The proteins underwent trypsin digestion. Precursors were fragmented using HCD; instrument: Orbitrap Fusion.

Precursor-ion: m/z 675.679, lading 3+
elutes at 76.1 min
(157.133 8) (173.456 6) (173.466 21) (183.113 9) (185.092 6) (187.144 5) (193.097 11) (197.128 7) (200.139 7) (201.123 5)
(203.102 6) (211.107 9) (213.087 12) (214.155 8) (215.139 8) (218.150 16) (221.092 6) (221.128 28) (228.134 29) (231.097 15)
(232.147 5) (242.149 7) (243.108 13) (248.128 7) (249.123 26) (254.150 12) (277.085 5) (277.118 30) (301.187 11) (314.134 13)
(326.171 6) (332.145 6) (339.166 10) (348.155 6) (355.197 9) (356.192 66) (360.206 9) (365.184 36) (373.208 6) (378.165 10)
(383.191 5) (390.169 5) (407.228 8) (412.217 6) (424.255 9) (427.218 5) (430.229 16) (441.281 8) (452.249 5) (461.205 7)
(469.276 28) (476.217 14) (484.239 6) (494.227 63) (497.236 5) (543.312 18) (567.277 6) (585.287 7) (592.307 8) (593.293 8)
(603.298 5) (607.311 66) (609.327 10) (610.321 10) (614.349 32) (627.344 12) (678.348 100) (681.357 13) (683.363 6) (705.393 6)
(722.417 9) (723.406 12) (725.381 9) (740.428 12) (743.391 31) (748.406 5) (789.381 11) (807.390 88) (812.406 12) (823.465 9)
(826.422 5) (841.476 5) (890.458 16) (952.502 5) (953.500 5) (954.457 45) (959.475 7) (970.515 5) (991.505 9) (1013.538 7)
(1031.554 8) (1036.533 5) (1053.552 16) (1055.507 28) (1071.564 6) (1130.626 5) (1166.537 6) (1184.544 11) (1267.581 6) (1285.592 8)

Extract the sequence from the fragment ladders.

The uncharged mass of the precursor at m/z 675.679 (3+) is 2024.015 Da.

y series read C-terminus first; origin at water plus a proton (19.018):
y2 218.150: +199.132 = a gap, perhaps A + K
y3 365.184: +147.034 = M(+15.99)
y4 494.227: +129.043 = E
y5 607.311: +113.084 = L/I
y6 678.348: +71.037 = A
y7 807.390: +129.042 = E
y8 954.457: +147.067 = F
y9 1055.507: +101.050 = T
y10 1184.544: +129.037 = E
y11 1285.592: +101.048 = T
MH+ - last y ion: 739.43 = residues left unassigned

The b series goes from the N-terminus, and its starting value is a proton (1.007):
b2 228.134: +227.127 = a gap, perhaps A + R, or L/I + N, or Q + V
b3 356.192: +128.058 = Q
b4 469.276: +113.084 = L/I
b6 627.344: +158.068 = a gap, perhaps A + S, or G + T
b7 740.428: +113.084 = L/I
b8 841.476: +101.048 = T
b9 970.515: +129.039 = E
b10 1071.564: +101.049 = T

From these steps alone: {227.127}QL{158.068}LTETFEALEM(ox){199.132}. L is written for L/I.

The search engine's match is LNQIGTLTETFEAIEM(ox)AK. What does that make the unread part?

The gap of 227.127 is LN, calculated 227.127.
The gap of 158.068 is GT, calculated 158.069.
The gap of 199.132 is AK, calculated 199.132.
The whole peptide comes to 2024.014 Da, against 2024.015 measured.

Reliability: 0.99
Fragment ions:
* 678.348 = y6+
* 807.390 = y7+
* 607.311 = y5+
* 356.192 = b3+
* 494.227 = y4+
* 954.457 = y8+
* 365.184 = y3+
* 614.349 = y6-CH4SO+
* 743.391 = y7-CH4SO+
* 277.118 = int. FE
* 228.134 = b2+
* 221.128 = int. TF-CO
* 469.276 = b4+
* 1055.507 = y9+
* 249.123 = int. TF
* 543.312 = y5-CH4SO+
* 430.229 = y4-CH4SO+
* 890.458 = y8-CH4SO+
* 1053.552 = b10-H2O+
* 218.150 = y2+
* 231.097 = int. TE
* 476.217 = y4-H2O+
* 243.108 = int. NQ
* 314.134 = int. TET-H2O
* 740.428 = b7+
* 723.406 = b7-NH3+
* 627.344 = b6+
* 213.087 = int. TE-H2O
* 301.187 = y3-CH4SO+
* 789.381 = y7-H2O+
* 1184.544 = y10+
* 339.166 = b3-NH3+
* 378.165 = int. ETF
* 610.321 = b6-NH3+
* 823.465 = b8-H2O+
* 991.505 = y9-CH4SO+
* 722.417 = b7-H2O+
* 211.107 = b2-NH3+
* 1285.592 = y11+
* 215.139 = int. TL
* 441.281 = a4+
* 214.155 = int. QI-CO
* 200.139 = a2+
* 242.149 = int. QI
* 197.128 = int. TL-H2O
* 461.205 = int. AIEM(ox)
* 203.102 = int. TE-CO
* 1071.564 = b10+
* 332.145 = int. TET
* 1166.537 = y10-H2O+
* 373.208 = int. GTLT
* 1267.581 = y11-H2O+
* 348.155 = y3-NH3+
* 953.500 = b9-NH3+
* 841.476 = b8+
* 970.515 = b9+
* 201.123 = y2-NH3+
* 952.502 = b9-H2O+
* 452.249 = b4-NH3+
* 277.085 = int. EM(ox)
* 390.169 = int. IEM(ox)
* 187.144 = int. TL-CO